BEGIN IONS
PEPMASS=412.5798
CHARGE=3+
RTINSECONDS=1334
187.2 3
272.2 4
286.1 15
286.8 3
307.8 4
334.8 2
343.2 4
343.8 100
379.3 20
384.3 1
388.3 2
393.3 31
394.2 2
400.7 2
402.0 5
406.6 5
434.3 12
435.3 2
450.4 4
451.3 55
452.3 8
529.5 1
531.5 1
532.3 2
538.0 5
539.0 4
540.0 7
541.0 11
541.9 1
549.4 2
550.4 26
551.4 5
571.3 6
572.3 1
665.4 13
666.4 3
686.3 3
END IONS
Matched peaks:
b2 286.1
b5²⁺ 343.8
b6²⁺ 393.3
y1-NH3 434.3
y1-NH3 M+1 435.3
y1 451.3
y1 M+1 452.3
y2 550.4
y2 M+1 551.4
b4-H2O 571.3
b5 686.3
Peptide candidates:
  ERM(ox)RPVK(tmtpro): 85%
Modifications: oxidation on M3 and a TMTpro tag on K7
Theoretical neutral mass: 1234.7141 Da
Intensity explained: 70%
Backbone bonds with an ion: 3 of 6
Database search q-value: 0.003
Measured neutral mass: 1234.718 Da
Residues the ladder does not order: E1-R2, M3-P5

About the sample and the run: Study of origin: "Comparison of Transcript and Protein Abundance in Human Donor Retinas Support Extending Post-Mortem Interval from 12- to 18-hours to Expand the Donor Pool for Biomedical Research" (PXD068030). Sampled organism(s): Homo sapiens. Sample details: material: retina (macular punch inferior to fovea); mixed in multiplex: post-mortem interval 12 h and 18 h, 7 donors; fraction: high pH fraction 20% acetonitrile. Digestion was done with trypsin. Fragmentation: CID; instrument: Orbitrap Eclipse. Fragment tolerance: 0.5 m/z.